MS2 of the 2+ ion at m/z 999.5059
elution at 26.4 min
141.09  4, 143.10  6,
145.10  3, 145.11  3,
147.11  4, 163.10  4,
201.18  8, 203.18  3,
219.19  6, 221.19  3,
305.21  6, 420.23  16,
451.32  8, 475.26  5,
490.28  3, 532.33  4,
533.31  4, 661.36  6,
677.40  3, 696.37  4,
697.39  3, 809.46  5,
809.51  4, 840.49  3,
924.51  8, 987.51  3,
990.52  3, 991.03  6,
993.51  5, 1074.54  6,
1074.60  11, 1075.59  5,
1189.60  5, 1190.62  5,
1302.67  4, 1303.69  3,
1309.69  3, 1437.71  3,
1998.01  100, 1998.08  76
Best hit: (itraq8)-DLYIN(deam)SAVQVDVSGGR
Match confidence: 90%
Modified residues: an iTRAQ 8-plex tag on the N-terminus and deamidation on N5; Chemical formula: C79[13C]7H140N23[15N]O30; Precursor error: -20.0 ppm; Intensity explained: 22%; Bond coverage: 7 of 15; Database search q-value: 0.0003; Neutral mass: 1996.997 Da
Interpreted peaks: 420.23 b1; 924.51 b5; 991.03 precursor-17(2+); 305.21 whole tag; 1074.54 y11; 809.46 b4; 475.26 y5; 1189.60 y12; 993.51 b6-18; 696.37 b3; 1302.67 y13; 990.52 precursor-18(2+); 987.51 y10; 1309.69 b9

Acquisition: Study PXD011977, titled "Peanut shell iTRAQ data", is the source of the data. Sample source (organism): Arachis hypogaea. Sample conditions: run type: fraction series; material: shell; extract: high-pH reversed-phase peptide fraction; itraq channels: mixed treatment conditions. Enzyme used for proteolysis: trypsin. The measurements were made on TripleTOF 5600.